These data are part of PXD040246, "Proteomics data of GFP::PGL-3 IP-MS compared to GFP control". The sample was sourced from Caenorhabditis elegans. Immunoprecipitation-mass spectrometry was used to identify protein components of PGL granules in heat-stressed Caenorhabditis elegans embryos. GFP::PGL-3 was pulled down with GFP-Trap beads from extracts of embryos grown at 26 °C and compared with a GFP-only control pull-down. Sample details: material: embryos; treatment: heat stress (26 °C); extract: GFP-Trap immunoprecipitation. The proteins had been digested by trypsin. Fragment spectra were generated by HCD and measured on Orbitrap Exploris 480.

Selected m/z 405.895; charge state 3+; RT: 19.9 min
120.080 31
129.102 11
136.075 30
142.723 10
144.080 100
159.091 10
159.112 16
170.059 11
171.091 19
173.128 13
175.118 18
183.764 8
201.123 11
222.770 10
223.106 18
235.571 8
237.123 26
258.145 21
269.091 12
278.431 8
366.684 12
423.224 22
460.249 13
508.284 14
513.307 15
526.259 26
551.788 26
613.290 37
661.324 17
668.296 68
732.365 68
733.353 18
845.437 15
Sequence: ISGLIADNKER
Estimated confidence: firm
PTMs: none
Chemical formula: C51H90N16O18
Backbone bonds with an ion: 7 of 10
Protein: Structural maintenance of chromosomes protein 3 (smc-3, B2FDA8)
Stretches of unproven order: D7-E10
Assigned peaks: 173.128 a2 | 175.118 y1 | 201.123 b2 | 258.145 b3 | 366.684 y6^2+ | 423.224 y7^2+ | 508.284 y9^2+ | 551.788 y10^2+ | 661.324 y5 | 732.365 y6 | 845.437 y7